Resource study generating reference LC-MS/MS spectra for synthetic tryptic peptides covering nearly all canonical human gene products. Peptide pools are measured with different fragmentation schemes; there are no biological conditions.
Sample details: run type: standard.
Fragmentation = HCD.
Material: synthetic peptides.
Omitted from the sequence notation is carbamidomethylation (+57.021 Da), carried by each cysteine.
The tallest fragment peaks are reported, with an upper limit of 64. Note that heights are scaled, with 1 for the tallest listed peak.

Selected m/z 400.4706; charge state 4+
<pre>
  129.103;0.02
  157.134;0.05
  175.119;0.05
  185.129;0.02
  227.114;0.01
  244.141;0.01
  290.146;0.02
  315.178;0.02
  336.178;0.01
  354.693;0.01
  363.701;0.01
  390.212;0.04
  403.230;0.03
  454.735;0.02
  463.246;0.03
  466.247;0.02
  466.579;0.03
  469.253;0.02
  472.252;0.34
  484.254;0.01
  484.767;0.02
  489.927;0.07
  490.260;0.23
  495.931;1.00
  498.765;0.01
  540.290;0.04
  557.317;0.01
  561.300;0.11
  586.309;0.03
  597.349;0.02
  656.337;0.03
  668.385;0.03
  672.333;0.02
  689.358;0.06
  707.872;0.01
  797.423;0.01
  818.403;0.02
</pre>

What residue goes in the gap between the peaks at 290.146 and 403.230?
Gap: 113.084 | Match: leucine or isoleucine (L/I) | Residue mass: 113.084

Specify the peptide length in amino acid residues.
Peptide length = 14 residues.

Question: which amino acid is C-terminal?
Arginine, R.

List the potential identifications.
LASRPQKEQASIDR
Reliability: secure

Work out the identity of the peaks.
a2 at 157.134; y1 at 175.119; b2 at 185.129; int SR at 244.141; y2 at 290.146; int ASR at 315.178; y6-H2O^2 at 336.178; y3 at 403.230; int SRPQ at 469.253; y12^3 at 472.252; y4 at 490.260; y13^3 at 495.931; y5 at 561.300; y10^2 at 586.309; y6-NH3 at 672.333; y6 at 689.358; y12^2 at 707.872; y7 at 818.403

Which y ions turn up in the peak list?
y1, y2, y3, y4, y5, y6, y7, y10, y12 and y13.

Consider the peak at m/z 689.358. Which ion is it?
m/z 689.358 represents y6, namely the last 6 residues (QASIDR), charge 1+.

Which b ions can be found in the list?
b2.